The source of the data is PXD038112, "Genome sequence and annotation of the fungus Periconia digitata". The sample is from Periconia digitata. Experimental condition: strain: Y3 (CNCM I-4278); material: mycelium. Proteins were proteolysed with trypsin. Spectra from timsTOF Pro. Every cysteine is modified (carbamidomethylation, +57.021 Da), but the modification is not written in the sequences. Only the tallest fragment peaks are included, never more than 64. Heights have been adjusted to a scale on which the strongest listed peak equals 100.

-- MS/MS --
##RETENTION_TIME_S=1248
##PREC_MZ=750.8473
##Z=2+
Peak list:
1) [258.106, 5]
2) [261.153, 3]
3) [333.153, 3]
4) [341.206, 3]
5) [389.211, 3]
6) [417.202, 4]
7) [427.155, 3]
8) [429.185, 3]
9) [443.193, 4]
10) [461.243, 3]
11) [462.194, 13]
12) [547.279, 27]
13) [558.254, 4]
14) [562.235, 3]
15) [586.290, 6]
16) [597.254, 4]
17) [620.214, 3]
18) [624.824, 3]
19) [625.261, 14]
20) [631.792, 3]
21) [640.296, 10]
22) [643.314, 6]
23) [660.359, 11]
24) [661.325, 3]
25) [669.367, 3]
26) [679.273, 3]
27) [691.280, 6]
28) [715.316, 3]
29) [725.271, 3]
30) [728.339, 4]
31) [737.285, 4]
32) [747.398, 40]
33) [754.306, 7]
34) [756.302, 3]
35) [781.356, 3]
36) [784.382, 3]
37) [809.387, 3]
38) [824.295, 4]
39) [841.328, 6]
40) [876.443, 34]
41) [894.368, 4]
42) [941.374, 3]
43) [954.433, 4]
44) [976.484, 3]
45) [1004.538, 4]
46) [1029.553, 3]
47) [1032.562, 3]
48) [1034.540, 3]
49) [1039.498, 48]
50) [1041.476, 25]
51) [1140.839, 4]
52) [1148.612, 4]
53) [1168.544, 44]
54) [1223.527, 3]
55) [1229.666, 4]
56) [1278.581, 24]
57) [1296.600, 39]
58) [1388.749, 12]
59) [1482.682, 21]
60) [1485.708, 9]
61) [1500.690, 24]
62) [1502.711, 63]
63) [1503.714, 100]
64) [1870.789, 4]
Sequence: GFQEYESLSAQNK (99%)
Modified residues: none
Chemical formula: C65H97N17O24
Precursor mass error: -6.1 ppm
Share of listed intensity explained: 51%
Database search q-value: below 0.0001
Source protein: RhoGAP-domain-containing protein (PDIGIT_LOCUS7163, A0A9W4UEZ5)
Species: Periconia digitata
Explained peaks:
y9	1039.498
y10	1168.544
y7	747.398
y11	1296.600
y8	876.443
y5	547.279
y11-18	1278.581
prec	1500.690
b5	625.261
b4	462.194
y6	660.359
y11-17^2	640.296
b6	754.306
b7	841.328
QE internal	258.106
b7-17	824.295
b6-17	737.285
b8	954.433
b11-17	1223.527
b3	333.153
y2	261.153
y3	389.211